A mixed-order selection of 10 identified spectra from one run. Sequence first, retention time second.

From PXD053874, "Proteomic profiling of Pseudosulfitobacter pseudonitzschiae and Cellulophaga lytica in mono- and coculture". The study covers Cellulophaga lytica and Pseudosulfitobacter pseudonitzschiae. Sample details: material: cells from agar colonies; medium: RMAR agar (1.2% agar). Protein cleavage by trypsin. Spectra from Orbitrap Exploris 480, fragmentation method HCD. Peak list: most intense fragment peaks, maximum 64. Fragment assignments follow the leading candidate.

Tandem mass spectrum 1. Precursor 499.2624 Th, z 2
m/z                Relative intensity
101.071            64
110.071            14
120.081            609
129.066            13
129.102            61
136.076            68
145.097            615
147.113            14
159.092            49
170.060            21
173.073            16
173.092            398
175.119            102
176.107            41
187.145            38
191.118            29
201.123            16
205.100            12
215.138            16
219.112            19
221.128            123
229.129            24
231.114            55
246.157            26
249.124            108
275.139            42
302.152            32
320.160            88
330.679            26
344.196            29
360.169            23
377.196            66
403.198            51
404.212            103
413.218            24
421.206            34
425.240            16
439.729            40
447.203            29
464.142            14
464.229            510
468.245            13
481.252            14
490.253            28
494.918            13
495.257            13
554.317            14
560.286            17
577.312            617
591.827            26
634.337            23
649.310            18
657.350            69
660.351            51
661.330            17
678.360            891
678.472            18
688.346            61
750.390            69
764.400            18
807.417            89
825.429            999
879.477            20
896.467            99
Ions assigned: y1 = 175.12, y2 = 246.16, y3 = 377.20, y4 = 464.23, y5 = 577.31, y6 = 678.36, y7 = 825.43, y7 2+ = 413.22, y8 = 896.47, b2 = 173.09, b3 = 320.16, b4 = 421.21, y2-NH3 = 229.13, y3-NH3 = 360.17, y4-NH3 = 447.20, y5-NH3 = 560.29, y6-H2O = 660.35, y6-NH3 = 661.33, y6-H2O 2+ = 330.68, y7-H2O = 807.42, y7-H2O 2+ = 404.21, y8-H2O 2+ = 439.73, b3-H2O = 302.15, b4-H2O = 403.20, a2 = 145.10, parent-H2O 2+ = 490.25, internal-TL-CO = 187.15, internal-AF-CO = 191.12, internal-LS = 201.12, internal-TL = 215.14, internal-AF = 219.11, internal-FT-CO = 221.13, internal-FT-H2O = 231.11, internal-FT = 249.12, imm F = 120.08
Suggested sequence: TAFTLSMAR
Certainty: very strong
RT: 28.5 min

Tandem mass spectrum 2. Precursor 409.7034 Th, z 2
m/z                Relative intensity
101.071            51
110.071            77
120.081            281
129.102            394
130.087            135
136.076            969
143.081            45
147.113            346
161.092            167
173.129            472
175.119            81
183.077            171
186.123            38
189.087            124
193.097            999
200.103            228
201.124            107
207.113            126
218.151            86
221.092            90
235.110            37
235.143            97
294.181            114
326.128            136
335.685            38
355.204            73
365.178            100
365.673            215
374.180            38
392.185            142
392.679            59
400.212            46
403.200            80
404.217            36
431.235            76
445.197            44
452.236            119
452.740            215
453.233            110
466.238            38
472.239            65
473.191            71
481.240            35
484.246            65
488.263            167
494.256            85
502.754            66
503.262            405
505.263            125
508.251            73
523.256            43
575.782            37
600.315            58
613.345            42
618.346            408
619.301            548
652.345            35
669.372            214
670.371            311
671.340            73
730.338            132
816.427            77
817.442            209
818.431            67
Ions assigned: y1 = 147.11, y2 = 294.18, y3 = 431.24, y4 = 488.26, y5 = 619.30, y6 2+ = 374.18, b2 = 200.10, y1-H2O = 129.10, y1-NH3 = 130.09, y6-NH3 = 730.34, y6-NH3 2+ = 365.67, b2-NH3 = 183.08, internal-MGH = 326.13, imm Q = 101.07, imm H = 110.07, imm F = 120.08
Suggested sequence: AQMGHFK
Certainty: very strong
RT: 9.4 min

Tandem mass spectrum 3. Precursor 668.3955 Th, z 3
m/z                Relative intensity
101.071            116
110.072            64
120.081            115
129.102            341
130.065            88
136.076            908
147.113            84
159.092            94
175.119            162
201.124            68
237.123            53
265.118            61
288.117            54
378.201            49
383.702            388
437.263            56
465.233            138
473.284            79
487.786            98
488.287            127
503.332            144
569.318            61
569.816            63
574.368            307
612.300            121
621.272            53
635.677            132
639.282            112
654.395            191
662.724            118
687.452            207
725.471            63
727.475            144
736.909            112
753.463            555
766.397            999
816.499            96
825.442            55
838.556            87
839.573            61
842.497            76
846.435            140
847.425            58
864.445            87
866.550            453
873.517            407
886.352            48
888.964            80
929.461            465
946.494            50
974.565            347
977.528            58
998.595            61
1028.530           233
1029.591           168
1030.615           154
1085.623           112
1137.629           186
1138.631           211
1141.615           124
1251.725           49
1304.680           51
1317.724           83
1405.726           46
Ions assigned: y1 = 175.12, y4 = 503.33, y5 = 574.37, y6 = 687.45, y7 = 816.50, y8 = 873.52, y8 2+ = 437.26, y9 = 974.57, y9 2+ = 487.79, y10 = 1137.63, y10 2+ = 569.32, b6 = 654.40, b7 = 753.46, b8 = 866.55, a7 = 725.47, a8 = 838.56, parent-NH3 3+ = 662.72, internal-SL = 201.12, internal-YT-CO = 237.12, internal-YT = 265.12, internal-TGE = 288.12, internal-IYT = 378.20, imm Y = 136.08, y10 2+ M+1 = 569.82, y10 M+1 = 1138.63
Suggested sequence: LIRDGVVIYTGELASLKR
Certainty: very strong
RT: 30.1 min

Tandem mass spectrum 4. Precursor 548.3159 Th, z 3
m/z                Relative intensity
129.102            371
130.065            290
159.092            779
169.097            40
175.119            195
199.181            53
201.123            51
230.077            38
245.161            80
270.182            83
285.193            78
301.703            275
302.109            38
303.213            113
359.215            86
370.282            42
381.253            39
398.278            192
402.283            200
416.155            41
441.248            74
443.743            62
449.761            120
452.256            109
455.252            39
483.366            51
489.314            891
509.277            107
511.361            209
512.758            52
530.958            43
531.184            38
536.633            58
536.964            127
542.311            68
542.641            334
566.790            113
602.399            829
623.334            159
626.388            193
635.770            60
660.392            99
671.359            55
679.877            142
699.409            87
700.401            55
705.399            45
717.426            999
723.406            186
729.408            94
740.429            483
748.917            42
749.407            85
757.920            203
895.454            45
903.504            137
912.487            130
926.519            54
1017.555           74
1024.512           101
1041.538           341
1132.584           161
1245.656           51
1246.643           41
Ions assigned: y1 = 175.12, y2 = 303.21, y3 = 402.28, y4 = 489.31, y4 2+ = 245.16, y5 = 602.40, y5 2+ = 301.70, y6 = 717.43, y6 2+ = 359.22, y7 = 903.50, y7 2+ = 452.26, y8 = 1017.56, y8 2+ = 509.28, y9 = 1132.58, y9 2+ = 566.79, y10 = 1245.66, y10 2+ = 623.33, y11 2+ = 679.88, y12 2+ = 729.41, y13 2+ = 757.92, b3 = 285.19, b4 = 398.28, b5 = 511.36, b6 = 626.39, b7 = 740.43, b8 = 926.52, b9 = 1041.54, y6-H2O = 699.41, y6-NH3 = 700.40, y7-NH3 2+ = 443.74, y11-NH3 2+ = 671.36, y13-H2O 2+ = 748.92, y13-NH3 2+ = 749.41, b2-NH3 = 169.10, b4-NH3 = 381.25, b7-NH3 = 723.41, b8-NH3 2+ = 455.25, b9-NH3 = 1024.51, b9-NH3 2+ = 512.76, a4 = 370.28, a5 = 483.37, parent-H2O 3+ = 542.31, parent-NH3 3+ = 542.64, internal-LS = 201.12, internal-DN = 230.08, internal-GVL = 270.18, internal-DNW = 416.16, internal-DNWD = 531.18, imm W = 159.09
Suggested sequence: KGVLLDNWDLSVKR
Certainty: very strong
RT: 29.2 min

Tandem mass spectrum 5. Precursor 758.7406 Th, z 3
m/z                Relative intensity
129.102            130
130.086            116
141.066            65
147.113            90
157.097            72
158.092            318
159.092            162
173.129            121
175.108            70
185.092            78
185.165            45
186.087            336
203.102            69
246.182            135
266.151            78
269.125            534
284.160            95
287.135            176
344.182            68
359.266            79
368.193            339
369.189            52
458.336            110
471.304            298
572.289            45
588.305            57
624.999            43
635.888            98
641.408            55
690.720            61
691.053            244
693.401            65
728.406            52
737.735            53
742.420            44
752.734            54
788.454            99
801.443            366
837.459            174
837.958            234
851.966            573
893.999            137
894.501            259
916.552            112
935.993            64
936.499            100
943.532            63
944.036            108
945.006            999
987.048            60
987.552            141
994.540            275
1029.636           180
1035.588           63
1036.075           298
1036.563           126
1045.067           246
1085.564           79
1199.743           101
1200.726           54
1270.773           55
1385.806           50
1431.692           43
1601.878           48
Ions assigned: y1 = 147.11, y2 = 246.18, y3 = 359.27, y4 = 458.34, y7 = 788.45, y8 = 916.55, y9 = 1029.64, y11 = 1199.74, y12 = 1270.77, y12 2+ = 635.89, y13 = 1385.81, y13 2+ = 693.40, y15 = 1601.88, y15 2+ = 801.44, y16 2+ = 851.97, y17 2+ = 945.01, y18 2+ = 994.54, y19 2+ = 1045.07, b2 = 186.09, b3 = 287.14, b5 = 572.29, y1-H2O = 129.10, y1-NH3 = 130.09, y17-H2O 2+ = 935.99, y17-NH3 2+ = 936.50, y19-NH3 2+ = 1036.56, b3-H2O = 269.13, b4-H2O = 368.19, a2 = 158.09, parent-H2O 3+ = 752.73, imm W = 159.09
Suggested sequence: NATVWTSEDAGILKNTDVLVK
Certainty: very strong
RT: 34.7 min

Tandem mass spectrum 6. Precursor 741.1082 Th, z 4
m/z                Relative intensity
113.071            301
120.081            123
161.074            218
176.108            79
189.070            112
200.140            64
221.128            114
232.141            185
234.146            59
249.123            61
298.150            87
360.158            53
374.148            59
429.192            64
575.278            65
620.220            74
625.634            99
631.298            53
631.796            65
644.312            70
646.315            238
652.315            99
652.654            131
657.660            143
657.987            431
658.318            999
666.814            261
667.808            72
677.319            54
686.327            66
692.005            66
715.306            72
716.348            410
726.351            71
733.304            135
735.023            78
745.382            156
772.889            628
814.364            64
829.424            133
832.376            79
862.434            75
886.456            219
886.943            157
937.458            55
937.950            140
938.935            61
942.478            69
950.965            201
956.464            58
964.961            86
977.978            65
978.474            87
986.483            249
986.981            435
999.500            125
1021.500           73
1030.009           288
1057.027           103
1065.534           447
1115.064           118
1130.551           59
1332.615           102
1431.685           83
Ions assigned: y2 = 234.15, y8 = 862.43, y9 = 999.50, y10 = 1130.55, y11 2+ = 631.30, y12 = 1332.62, y12 2+ = 666.81, y13 = 1431.69, y13 2+ = 716.35, y14 2+ = 772.89, y15 2+ = 829.42, y16 2+ = 886.46, y17 2+ = 950.97, y18 2+ = 986.48, y19 2+ = 1030.01, y20 2+ = 1065.53, y21 2+ = 1115.06, b2 = 189.07, b5 = 374.15, b7 = 620.22, b8 = 733.30, b9 = 832.38, y18-NH3 2+ = 977.98, y19-NH3 2+ = 1021.50, y20-NH3 2+ = 1057.03, b9-H2O = 814.36, a2 = 161.07, internal-MDL = 360.16, y11 2+ M+1 = 631.80, y18-NH3 2+ M+1 = 978.47, y18 2+ M+1 = 986.98
Suggested sequence: GMGGAMDLVASAENIIVAMMHTNRAGESK
Certainty: very strong
RT: 56.5 min

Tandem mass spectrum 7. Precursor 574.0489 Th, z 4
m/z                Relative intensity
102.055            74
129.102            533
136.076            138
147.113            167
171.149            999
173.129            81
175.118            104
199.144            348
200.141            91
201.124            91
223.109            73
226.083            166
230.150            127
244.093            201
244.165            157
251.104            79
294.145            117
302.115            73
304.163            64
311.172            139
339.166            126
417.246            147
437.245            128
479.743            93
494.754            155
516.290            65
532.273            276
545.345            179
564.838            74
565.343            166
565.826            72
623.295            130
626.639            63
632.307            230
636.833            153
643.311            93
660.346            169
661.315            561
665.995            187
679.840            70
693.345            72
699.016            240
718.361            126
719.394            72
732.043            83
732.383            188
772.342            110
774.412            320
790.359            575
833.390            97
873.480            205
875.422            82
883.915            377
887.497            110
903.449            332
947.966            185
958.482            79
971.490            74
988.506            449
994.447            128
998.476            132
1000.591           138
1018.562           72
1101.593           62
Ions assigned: y1 = 147.11, y4 = 545.35, y6 = 774.41, y7 = 873.48, y7 2+ = 437.25, y8 = 988.51, y8 2+ = 494.75, y9 = 1101.59, y11 2+ = 636.83, y12 2+ = 718.36, y14 2+ = 833.39, y15 2+ = 883.92, y16 2+ = 947.97, y16 3+ = 632.31, y17 2+ = 998.48, y17 3+ = 666.00, y18 3+ = 699.02, y19 3+ = 732.04, b2 = 199.14, y1-H2O = 129.10, y8-NH3 = 971.49, a2 = 171.15, internal-VT-CO = 173.13, internal-VT = 201.12, internal-TK = 230.15, imm E = 102.06, imm Y = 136.08, y19 3+ M+1 = 732.38
Suggested sequence: VVVTKTDDYGNIDVNDLREK
Certainty: very strong
Apparently also in the isolation window: ENLEEDLER, 2+, precursor 573.77. Ions: y1 = 175.12, b2 = 244.09, y2 = 304.16, y3 = 417.25, y4 = 532.27, y5 = 661.32, y6 = 790.36, y7 = 903.45
RT: 24.0 min

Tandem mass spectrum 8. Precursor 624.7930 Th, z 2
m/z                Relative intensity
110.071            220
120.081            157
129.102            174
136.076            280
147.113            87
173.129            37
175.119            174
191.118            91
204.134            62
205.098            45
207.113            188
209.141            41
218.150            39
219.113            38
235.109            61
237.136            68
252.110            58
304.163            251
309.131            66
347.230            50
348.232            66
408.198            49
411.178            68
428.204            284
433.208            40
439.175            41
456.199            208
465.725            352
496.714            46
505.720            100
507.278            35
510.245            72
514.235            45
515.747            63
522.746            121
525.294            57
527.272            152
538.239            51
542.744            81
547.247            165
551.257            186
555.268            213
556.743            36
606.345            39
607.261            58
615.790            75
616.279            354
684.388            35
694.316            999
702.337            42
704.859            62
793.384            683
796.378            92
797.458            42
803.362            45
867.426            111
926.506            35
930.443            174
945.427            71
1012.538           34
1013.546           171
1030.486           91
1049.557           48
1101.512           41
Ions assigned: y1 = 175.12, y2 = 304.16, y3 = 433.21, y4 = 547.25, y5 = 694.32, y6 = 793.38, y7 = 930.44, y7 2+ = 465.73, y8 2+ = 522.75, y9 = 1101.51, y9 2+ = 551.26, b2 = 205.10, b4 = 456.20, b5 = 555.27, b6 = 702.34, b8 = 945.43, y8-NH3 2+ = 514.24, y9-NH3 2+ = 542.74, b4-NH3 = 439.18, b5-NH3 = 538.24, a4 = 428.20, a5 = 527.27, parent-H2O 2+ = 615.79, parent-NH3 2+ = 616.28, internal-HV-CO = 209.14, internal-HV = 237.14, internal-NH = 252.11, internal-GNH = 309.13, internal-GNHV = 408.20, imm H = 110.07, imm F = 120.08
Suggested sequence: FGNHVFNEER
Certainty: very strong
RT: 16.6 min

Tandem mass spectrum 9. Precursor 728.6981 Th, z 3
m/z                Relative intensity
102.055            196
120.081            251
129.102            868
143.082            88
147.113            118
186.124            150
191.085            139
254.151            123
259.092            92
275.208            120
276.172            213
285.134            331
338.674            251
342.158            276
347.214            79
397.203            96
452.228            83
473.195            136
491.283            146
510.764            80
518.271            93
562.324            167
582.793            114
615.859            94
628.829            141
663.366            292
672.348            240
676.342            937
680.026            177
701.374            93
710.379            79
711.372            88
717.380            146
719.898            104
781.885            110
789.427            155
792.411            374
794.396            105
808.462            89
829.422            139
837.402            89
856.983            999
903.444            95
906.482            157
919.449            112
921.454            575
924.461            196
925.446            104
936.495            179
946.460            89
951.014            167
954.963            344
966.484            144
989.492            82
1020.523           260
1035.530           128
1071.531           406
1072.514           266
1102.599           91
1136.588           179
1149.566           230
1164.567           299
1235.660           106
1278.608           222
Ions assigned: y1 = 147.11, y2 = 275.21, y4 = 491.28, y5 = 562.32, y6 = 663.37, y7 = 792.41, y8 = 921.45, y9 = 1020.52, y9 2+ = 510.76, y10 = 1149.57, y11 = 1278.61, y14 2+ = 781.89, y16 2+ = 919.45, y17 2+ = 954.96, b2 = 276.17, b7 2+ = 397.20, b8 = 906.48, b9 = 1035.53, b9 2+ = 518.27, b10 = 1164.57, b10 2+ = 582.79, y1-H2O = 129.10, y8-H2O = 903.44, y8-H2O 2+ = 452.23, y15-NH3 2+ = 837.40, y17-NH3 2+ = 946.46, imm E = 102.06, imm F = 120.08
Suggested sequence: FKAFQGNIEEVEETASEKK
Certainty: very strong
Apparently also in the isolation window: FHGMPPAIVVGIHQQAQQAR, 3+, precursor 729.05. Ions: b2 = 285.13, b3 = 342.16, b4 = 473.20, y6 = 701.37, y8 = 966.48, y10 = 1136.59, y11 = 1235.66
RT: 26.7 min

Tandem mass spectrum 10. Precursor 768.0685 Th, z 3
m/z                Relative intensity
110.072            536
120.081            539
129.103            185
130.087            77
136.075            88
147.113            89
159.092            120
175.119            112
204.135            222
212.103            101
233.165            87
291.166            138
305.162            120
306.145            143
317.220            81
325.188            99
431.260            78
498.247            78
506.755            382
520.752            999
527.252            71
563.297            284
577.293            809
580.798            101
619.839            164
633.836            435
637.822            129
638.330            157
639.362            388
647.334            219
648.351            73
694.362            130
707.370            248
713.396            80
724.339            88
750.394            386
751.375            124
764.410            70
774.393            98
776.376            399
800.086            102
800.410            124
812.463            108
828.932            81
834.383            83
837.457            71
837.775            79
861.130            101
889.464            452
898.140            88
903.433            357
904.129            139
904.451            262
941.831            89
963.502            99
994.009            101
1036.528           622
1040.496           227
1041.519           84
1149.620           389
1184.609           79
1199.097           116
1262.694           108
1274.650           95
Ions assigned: y1 = 147.11, y2 = 204.14, y3 = 317.22, y4 = 431.26, y6 = 647.33, y7 = 776.38, y8 = 889.46, y9 = 1036.53, y10 = 1149.62, y11 = 1262.69, y16 2+ = 963.50, b3 = 306.15, b7 = 774.39, b8 = 903.43, b9 = 1040.50, b9 2+ = 520.75, b10 2+ = 577.29, b11 2+ = 633.84, b12 2+ = 707.37, y1-H2O = 129.10, y1-NH3 = 130.09, b6-H2O 2+ = 305.16, b18-NH3 2+ = 1041.52, imm H = 110.07, imm F = 120.08
Suggested sequence: TGFAHLFEHLLFLESENLGK
Certainty: very strong
RT: 50.0 min